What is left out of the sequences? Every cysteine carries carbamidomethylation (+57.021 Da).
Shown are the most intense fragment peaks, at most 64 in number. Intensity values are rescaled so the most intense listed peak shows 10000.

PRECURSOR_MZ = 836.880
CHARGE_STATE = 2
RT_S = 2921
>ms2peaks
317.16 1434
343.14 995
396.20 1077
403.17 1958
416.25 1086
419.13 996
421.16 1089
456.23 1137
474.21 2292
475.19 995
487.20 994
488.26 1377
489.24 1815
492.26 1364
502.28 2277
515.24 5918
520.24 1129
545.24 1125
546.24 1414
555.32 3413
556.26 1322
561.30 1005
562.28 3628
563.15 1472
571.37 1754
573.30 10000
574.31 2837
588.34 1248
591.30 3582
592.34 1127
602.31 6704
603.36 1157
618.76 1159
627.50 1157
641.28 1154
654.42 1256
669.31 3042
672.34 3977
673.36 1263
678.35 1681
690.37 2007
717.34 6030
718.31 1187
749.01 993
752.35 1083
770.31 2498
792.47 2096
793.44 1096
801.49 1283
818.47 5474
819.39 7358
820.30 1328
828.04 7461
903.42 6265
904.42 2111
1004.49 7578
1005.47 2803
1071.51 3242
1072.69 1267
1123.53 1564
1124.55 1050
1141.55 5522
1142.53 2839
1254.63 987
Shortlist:
#1 ASEMLHTWDGNQAGR (confidence 0.99)
Bond coverage: 8 of 14
Source protein: Formimidoylglutamase (HNR31_003452, A0A7V9Z9P5)
Location: 23-37
Organism: Thermaerobacillus caldiproteolyticus
Neutral mass: 1671.745 Da
Peak assignments:
mz,ion
419.13,b(4)
545.24,y(5)
571.37,y(10)++
602.31,y(6)
603.36,y(6) M+1
641.28,a(6)
669.31,b(6)
717.34,y(7)
718.31,y(7) M+1
752.35,b(7)-H2O
770.31,b(7)
801.49,y(14)++
828.04,precursor-H2O++
903.42,y(8)
904.42,y(8) M+1
1004.49,y(9)
1005.47,y(9) M+1
1071.51,b(9)
1072.69,b(9) M+1
1123.53,y(10)-H2O
1124.55,y(10)-H2O M+1
1141.55,y(10)
1142.53,y(10) M+1
1254.63,y(11)

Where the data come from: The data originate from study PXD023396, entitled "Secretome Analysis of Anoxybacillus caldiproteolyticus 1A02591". The material is from Thermaerobacillus caldiproteolyticus. Culture supernatant after 12 h at 55°C in casein medium; proteins precipitated with TCA/acetone, denatured in guanidine-HCl, reduced, alkylated, trypsin digested, ZipTip C18 desalted; LC-MS/MS on LTQ Orbitrap Elite. The sample: strain: 1A02591; material: culture supernatant (secretome); medium: casein medium (0.3% casein, 0.2% yeast extract, artificial seawater, pH 7.5); time: 12 h growth at 55°C; extract: TCA/acetone precipitated proteins, trypsin digest; genome: JAEILW000000000. The proteins were cleaved with trypsin. Spectra were acquired by CID fragmentation; the instrument was LTQ Orbitrap Elite. Fragment m/z values are accurate only to about 0.5.